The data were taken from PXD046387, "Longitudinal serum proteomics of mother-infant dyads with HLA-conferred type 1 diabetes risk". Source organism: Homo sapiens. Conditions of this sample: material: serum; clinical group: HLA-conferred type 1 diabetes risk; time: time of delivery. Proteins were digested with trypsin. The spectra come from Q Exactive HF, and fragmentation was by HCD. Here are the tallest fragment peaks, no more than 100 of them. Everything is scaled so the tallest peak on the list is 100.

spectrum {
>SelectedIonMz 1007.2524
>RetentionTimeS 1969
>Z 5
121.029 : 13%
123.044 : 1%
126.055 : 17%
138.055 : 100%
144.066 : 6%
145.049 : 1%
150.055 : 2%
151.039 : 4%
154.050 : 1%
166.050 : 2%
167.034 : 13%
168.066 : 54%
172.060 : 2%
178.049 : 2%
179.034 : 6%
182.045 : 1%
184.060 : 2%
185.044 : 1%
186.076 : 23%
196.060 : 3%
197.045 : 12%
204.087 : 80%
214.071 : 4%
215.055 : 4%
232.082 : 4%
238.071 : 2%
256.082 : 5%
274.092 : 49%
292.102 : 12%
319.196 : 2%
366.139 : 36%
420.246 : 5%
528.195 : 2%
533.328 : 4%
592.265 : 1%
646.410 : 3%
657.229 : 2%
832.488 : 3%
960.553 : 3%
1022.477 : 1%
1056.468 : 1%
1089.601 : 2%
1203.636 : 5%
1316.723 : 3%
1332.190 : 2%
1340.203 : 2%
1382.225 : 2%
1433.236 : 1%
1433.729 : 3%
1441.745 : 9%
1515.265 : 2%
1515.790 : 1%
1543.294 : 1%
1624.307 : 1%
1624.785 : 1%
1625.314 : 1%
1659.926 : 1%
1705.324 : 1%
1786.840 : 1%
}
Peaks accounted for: 319.20 -> y3 +TAK; 420.25 -> y4 +T; 533.33 -> y5 +L; 646.41 -> y6 +L; 832.49 -> y7 +W; 960.55 -> y8 +Q; 1089.60 -> y9 +E; 1203.64 -> y10 +N; 1316.72 -> y11 +I; 592.27 -> b5; 138.06 -> ox HexNAc fragment; 144.07 -> ox HexNAc fragment; 168.07 -> ox HexNAc-2H2O; 186.08 -> ox HexNAc-H2O; 204.09 -> ox HexNAc; 366.14 -> ox HexHexNAc; 528.20 -> ox Hex2HexNAc; 1340.20 -> Y0^2; 1441.75 -> Y1^2; 1543.29 -> Y2^2; 1624.31 -> Y3^2; 1705.32 -> Y4^2
Interpretation: MVSHHNLTTGATLINEQWLLTTAK, glycosylated (about 2353 Da of glycan, composition uncertain) (confidence 0.90)
Observed mass: 5031.226 Da